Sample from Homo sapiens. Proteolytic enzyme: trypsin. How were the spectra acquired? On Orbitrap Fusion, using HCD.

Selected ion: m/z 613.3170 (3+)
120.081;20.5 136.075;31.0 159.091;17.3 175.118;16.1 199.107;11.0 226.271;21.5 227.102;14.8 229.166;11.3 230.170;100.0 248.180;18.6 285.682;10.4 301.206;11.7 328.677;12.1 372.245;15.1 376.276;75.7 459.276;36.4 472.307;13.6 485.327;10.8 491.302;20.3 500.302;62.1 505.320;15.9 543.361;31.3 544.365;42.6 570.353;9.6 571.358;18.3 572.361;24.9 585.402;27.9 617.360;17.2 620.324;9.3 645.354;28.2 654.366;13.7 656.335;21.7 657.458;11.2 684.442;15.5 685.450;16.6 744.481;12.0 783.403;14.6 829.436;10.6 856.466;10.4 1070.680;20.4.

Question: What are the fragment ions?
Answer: 136.075 [immonium Y], 159.091 [immonium W], 230.170 [tag ion], 376.276 [y1], 459.276 [b2], 491.302 [y2], 617.360 [a3], 645.354 [b3], 654.366 [y3], 783.403 [y4], 829.436 [b5]

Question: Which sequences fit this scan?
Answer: (tmt)-TQWPSPEEYDK(tmt)
Probability correct: 99%

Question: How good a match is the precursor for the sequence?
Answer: Theoretical m/z = 613.3173, thus error = -0.4 ppm.

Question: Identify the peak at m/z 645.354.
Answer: m/z 645.354 is b3: the first 3 residues (TQW), charge 1+.

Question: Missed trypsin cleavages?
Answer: Missed cleavages: none.